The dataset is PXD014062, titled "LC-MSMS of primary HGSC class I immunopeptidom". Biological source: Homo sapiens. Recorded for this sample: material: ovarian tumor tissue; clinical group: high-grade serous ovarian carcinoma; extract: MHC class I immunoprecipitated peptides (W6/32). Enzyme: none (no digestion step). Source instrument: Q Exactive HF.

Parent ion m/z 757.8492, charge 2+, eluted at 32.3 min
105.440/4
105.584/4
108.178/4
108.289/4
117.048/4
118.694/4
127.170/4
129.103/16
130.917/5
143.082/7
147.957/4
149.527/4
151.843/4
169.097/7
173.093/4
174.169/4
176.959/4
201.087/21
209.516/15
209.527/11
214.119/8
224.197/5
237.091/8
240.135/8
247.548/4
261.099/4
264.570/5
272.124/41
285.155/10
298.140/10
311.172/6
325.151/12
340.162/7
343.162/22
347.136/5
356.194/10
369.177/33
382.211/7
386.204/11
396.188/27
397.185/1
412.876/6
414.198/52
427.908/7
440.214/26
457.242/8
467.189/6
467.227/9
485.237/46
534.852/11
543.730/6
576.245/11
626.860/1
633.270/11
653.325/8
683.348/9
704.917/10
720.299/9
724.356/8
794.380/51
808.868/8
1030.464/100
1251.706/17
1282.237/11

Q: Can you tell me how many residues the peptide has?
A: The peptide has 17 residues.

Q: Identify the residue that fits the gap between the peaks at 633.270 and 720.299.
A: The gap equals 87.029 and corresponds to serine (S), which has a residue mass of 87.032.

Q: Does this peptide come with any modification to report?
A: No, none.

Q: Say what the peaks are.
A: 237.091 is y2 +MS | 576.245 is y5 +PNQ | 633.270 is y6 +G | 720.299 is y7 +S | 1030.464 is y11 | 201.087 is b2 +AE | 272.124 is b3 +A | 343.162 is b4 +A | 414.198 is b5 +A | 485.237 is b6 +A | 653.325 is b8 +PA | 347.136 is y3-H2O | 325.151 is b4-H2O | 396.188 is b5-H2O | 467.227 is b6-H2O | 173.093 is a2 | 386.204 is a5 | 457.242 is a6 | 143.082 is internal AA | 169.097 is internal AP | 214.119 is internal AAA | 240.135 is internal AAP | 285.155 is internal AAAA | 311.172 is internal AAAP | 340.162 is internal PNQ | 397.185 is internal GPNQ

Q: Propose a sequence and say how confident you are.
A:
  AEAAAAPAAASGPNQMS, probability 0.99

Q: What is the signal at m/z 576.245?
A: The peak at m/z 576.245 is assigned to y5, which represents the last 5 residues (PNQMS), charge 1+.

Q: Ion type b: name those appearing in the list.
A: b2, b3, b4, b5, b6 and b8.